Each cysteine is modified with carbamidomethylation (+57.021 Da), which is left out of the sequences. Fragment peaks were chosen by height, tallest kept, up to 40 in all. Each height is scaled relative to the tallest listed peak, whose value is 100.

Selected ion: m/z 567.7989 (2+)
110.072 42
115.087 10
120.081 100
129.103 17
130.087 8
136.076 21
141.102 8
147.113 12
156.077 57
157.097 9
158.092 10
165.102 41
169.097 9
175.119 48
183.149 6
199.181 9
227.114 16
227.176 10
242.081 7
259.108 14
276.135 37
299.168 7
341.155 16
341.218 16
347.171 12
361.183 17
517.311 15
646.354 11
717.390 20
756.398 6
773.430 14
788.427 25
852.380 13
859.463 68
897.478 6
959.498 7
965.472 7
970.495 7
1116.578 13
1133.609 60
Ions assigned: 175.119 -> y1 | 517.311 -> y5 | 646.354 -> y6 | 717.390 -> y7 | 788.427 -> y8 | 859.463 -> y9 | 276.135 -> b2 | 347.171 -> b3 | 158.092 -> y1-NH3 | 970.495 -> y10-NH3 | 259.108 -> b2-NH3 | 120.081 -> imm F
Proposed peptide: FQAAAESLAAR (confidence 99%)
PTMs: none
Chemical formula: C49H79N15O16
Precursor error: +0.3 ppm
Intensity explained: 44%
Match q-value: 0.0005
Residues whose order the peaks leave open: F1-Q2, S7-A10

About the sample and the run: The study's record names Spodoptera frugiperda and Trichoplusia ni. Conditions of this sample: strain: Sf21; material: cells; extract: tryptic peptides, high pH reversed-phase prefractionated; method: MaxQuant Andromeda peak list, HCD FTMS. Peptides were produced with trypsin as the protease. These are deconvoluted peaks, so an ion of higher charge, the precursor included, can appear at its 1+ m/z.